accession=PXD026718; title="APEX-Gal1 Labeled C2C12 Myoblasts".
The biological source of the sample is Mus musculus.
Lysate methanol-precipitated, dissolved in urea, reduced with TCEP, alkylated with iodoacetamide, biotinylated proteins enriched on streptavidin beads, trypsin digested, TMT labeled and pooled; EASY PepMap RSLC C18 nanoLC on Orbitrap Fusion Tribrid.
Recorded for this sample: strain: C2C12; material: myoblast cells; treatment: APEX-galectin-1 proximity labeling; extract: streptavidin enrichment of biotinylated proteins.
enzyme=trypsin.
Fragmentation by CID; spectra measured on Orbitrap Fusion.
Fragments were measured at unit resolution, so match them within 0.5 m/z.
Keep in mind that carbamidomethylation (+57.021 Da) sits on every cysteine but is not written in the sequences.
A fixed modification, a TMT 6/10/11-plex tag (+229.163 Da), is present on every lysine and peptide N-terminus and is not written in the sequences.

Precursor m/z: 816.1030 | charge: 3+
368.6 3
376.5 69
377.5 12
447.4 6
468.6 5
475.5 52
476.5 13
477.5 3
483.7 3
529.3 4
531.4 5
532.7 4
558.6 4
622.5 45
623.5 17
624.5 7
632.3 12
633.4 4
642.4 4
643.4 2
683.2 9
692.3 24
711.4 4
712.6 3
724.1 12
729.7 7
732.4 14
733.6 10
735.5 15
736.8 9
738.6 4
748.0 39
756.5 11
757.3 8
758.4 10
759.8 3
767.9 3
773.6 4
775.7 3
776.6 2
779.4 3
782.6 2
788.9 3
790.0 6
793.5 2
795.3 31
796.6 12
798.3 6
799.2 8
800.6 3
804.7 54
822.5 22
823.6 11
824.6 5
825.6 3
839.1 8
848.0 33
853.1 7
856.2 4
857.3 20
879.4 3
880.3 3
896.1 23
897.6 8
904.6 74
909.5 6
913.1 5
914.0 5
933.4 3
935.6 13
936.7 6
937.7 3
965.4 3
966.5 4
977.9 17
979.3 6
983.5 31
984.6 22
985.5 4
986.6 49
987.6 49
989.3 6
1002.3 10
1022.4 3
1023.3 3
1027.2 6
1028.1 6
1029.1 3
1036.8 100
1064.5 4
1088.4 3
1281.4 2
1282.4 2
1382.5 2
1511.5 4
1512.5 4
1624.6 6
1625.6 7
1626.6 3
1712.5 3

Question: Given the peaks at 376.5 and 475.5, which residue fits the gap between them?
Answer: The step is 99.0; valine (V) has residue mass 99.1 and matches it.

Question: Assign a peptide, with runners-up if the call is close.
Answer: GPFTYTSPSNTELSLM(+15.99)VK
Est. probability: 0.99
Other contenders: none close

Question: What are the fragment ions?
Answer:
- 376.5: y1
- 377.5: y1 M+1
- 475.5: y2
- 476.5: y2 M+1
- 531.4: b3
- 622.5: y3
- 623.5: y3 M+1
- 632.3: b4
- 633.4: b4 M+1
- 683.2: b11-H2O^2
- 692.3: b11^2
- 732.4: y11^2
- 735.5: y4
- 756.5: b12^2
- 795.3: b5
- 822.5: y5
- 823.6: y5 M+1
- 913.1: b15^2
- 935.6: y6
- 936.7: y6 M+1
- 983.5: b7
- 984.6: b7 M+1
- 986.6: b16^2

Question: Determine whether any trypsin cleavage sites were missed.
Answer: None were missed.

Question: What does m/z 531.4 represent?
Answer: m/z 531.4 is assigned as b3, that is, the first 3 residues (GPF), charge 1+.

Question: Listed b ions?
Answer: b3, b4, b5, b7, b11, b12, b15 and b16.

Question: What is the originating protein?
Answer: Adhesion G protein-coupled receptor E5 (Adgre5, Q9Z0M6), residues 346 to 363.